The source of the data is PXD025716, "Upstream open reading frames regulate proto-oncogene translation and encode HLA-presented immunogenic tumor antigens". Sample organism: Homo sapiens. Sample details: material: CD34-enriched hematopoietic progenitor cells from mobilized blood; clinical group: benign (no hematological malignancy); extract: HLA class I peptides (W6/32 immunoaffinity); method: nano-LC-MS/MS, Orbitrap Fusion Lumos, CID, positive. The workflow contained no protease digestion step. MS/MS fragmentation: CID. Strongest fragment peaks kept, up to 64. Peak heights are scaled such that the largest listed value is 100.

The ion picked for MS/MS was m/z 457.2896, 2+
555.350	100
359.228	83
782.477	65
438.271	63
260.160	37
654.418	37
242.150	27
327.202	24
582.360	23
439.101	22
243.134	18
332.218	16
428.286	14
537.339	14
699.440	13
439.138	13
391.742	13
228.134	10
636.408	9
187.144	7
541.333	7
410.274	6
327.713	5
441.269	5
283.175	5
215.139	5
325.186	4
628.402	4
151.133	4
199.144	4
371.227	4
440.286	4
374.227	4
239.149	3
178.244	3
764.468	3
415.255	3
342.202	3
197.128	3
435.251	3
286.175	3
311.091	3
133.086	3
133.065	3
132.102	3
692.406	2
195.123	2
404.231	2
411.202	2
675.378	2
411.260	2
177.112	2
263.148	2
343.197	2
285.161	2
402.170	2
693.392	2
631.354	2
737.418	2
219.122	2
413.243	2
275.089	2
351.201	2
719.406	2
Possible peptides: {"TLAGLVVQL": "99%"}
Formula: C42H76N10O12
Error: +0.3 ppm
Matched intensity: 74%
Species: Homo sapiens
Fragment assignments: 132.102 is y1 | 187.144 is a2 | 197.128 is b2-H2O | 199.144 is VV internal | 215.139 is b2 | 228.134 is VQ internal | 242.150 is y2-H2O | 243.134 is y2-NH3 | 260.160 is y2 | 286.175 is b3 | 325.186 is b4-H2O | 327.202 is VVQ internal | 342.202 is y3-NH3 | 343.197 is b4 | 359.228 is y3 | 438.271 is b5-H2O | 440.286 is y4-H2O | 441.269 is y4-NH3 | 537.339 is b6-H2O | 555.350 is b6 | 628.402 is y6 | 636.408 is b7-H2O | 654.418 is b7 | 699.440 is y7 | 764.468 is b8-H2O | 782.477 is b8